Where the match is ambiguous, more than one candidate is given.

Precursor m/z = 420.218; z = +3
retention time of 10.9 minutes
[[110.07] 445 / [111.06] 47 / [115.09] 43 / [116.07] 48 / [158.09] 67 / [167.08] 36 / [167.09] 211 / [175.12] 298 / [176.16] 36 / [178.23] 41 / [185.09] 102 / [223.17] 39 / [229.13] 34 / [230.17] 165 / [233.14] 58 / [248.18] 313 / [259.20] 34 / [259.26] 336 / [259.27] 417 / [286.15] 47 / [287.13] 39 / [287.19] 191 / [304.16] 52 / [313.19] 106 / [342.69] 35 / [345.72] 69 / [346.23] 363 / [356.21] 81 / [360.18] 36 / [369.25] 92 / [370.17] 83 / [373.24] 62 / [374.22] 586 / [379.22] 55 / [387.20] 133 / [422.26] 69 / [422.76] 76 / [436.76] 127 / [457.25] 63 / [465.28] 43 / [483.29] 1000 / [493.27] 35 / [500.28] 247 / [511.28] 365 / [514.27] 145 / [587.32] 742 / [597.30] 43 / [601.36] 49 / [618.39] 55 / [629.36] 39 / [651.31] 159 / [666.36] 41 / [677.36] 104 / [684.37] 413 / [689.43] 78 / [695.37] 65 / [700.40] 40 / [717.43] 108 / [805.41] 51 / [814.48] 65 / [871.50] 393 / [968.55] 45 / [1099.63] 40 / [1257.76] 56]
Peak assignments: 175.12 = y1, 304.16 = y2, 651.31 = y5, 287.19 = b1, 374.22 = b2, 511.28 = b3, 695.37 = b5, 158.09 = y1-NH3, 286.15 = y2-H2O, 287.13 = y2-NH3, 387.20 = y3-CH4SO, 500.28 = y4-CH4SO, 587.32 = y5-CH4SO, 684.37 = y6-CH4SO, 356.21 = b2-H2O, 493.27 = b3-H2O, 677.36 = b5-H2O, 259.20 = a1, 346.23 = a2, 483.29 = a3, 167.08 = internal-PS-H2O, 185.09 = internal-PS, 110.07 = imm H, 230.17 = cleaved tag
Possible identities:
  [TMT6plex]-GSHPSIM[Oxidation]ER, almost certain
Mods: a TMT 6/10/11-plex tag on the N-terminus and oxidation on M7; Intensity explained: 60%; Cleavages seen: 7 of 8; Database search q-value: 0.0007; Protein match: Uncharacterized metalloprotease YhfN (yhfN, P40769); Residues: 400-408; Observed mass: 1257.632 Da; Order not fixed by the main ion series: I6-M7

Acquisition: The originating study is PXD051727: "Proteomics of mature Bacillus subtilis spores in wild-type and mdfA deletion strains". Taxonomy: Bacillus subtilis PY79. Experimental condition: strain: PY79; material: mature spores; extract: high pH reversed-phase peptide fraction; fraction: 5. The proteins underwent trypsin digestion. The spectra were recorded on Orbitrap Fusion.